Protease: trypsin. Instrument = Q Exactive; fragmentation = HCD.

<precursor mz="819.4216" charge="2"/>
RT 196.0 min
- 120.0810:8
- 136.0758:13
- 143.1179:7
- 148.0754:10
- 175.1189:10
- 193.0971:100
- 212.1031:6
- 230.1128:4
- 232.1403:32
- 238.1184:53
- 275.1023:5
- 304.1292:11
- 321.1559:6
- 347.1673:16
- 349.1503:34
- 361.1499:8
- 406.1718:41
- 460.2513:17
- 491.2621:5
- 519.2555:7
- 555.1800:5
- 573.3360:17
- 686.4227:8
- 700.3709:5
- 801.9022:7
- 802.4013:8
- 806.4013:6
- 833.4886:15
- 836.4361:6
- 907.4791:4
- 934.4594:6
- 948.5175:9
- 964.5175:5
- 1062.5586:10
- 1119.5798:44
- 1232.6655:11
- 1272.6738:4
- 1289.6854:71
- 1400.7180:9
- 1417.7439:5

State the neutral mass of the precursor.
From (m/z − 1.00728) × 2 we get 1636.829 Da.

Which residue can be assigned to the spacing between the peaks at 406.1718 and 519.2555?
The observed gap, 113.0837, agrees with the residue mass of leucine or isoleucine (L/I), 113.0841.

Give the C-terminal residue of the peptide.
Arginine (R).

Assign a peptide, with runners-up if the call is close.
(cam)-YQGLGNDFLLLDGR (probable)

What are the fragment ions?
193.0971 a1, 1289.6854 y12, 1119.5798 y10, 406.1718 b3, 349.1503 b2, 232.1403 y2, 460.2513 y4, 573.3360 y5, 347.1673 y3, 833.4886 y7, 136.0758 immonium Y, 1232.6655 y11, 1062.5586 y9, 175.1189 y1, 948.5175 y8, 1400.7180 y13-NH3, 686.4227 y6, 120.0810 immonium F, 519.2555 b4, 321.1559 a2, 700.3709 y13-H2O++, 491.2621 a4, 1417.7439 y13